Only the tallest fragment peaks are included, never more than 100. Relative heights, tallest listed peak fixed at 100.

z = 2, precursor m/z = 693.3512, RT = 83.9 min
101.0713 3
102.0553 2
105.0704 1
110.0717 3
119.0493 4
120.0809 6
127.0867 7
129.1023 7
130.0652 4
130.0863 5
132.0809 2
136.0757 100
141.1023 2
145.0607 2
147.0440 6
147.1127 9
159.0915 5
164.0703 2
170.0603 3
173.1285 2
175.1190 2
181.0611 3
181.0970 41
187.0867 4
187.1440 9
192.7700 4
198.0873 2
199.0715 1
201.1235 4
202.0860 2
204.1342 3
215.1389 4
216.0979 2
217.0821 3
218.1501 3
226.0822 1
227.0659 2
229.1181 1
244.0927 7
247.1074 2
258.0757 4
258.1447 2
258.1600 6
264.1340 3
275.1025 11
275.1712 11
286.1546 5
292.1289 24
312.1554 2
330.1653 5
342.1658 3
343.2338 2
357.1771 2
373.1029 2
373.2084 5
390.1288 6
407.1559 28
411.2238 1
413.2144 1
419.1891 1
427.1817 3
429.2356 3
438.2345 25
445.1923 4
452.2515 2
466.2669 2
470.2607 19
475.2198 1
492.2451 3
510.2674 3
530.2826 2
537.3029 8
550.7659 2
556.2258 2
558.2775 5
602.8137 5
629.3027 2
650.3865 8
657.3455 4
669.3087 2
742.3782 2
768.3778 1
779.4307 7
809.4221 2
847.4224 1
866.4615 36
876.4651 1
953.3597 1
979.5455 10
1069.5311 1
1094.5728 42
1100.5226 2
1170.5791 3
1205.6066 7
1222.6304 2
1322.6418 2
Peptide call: YQDISELVYGAK
Confidence in the match: 0.99
Precursor mass error: +0.3 ppm | Intensity explained: 64% | Taxon: Homo sapiens | Precursor neutral mass: 1384.688 Da | Order not shown by the fragments: none
Assigned peaks:
- y1, 147.1127
- y2, 218.1501
- y3, 275.1712
- y4, 438.2345
- y5, 537.3029
- y6, 650.3865
- y7, 779.4307
- y8, 866.4615
- y9, 979.5455
- y10, 1094.5728
- y11, 1222.6304
- b2, 292.1289
- b3, 407.1559
- y1-H2O, 129.1023
- y1-NH3, 130.0863
- y2-NH3, 201.1235
- y3-NH3, 258.1447
- y11-NH3, 1205.6066
- y11-H2O++, 602.8137
- b2-NH3, 275.1025
- b3-NH3, 390.1288
- a2, 264.1340
- internal SE-H2O, 199.0715
- internal QD-CO, 216.0979
- internal SE, 217.0821
- internal DI, 229.1181
- internal QD, 244.0927
- internal ISE-H2O, 312.1554
- internal ISE, 330.1653
- internal QDI, 357.1771
- internal SELV, 429.2356
- internal DISE, 445.1923
- Imm-Q, 101.0713
- Imm-E, 102.0553
- Imm-Y, 136.0757

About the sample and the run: The sample originates from Homo sapiens. Fragmentation: HCD.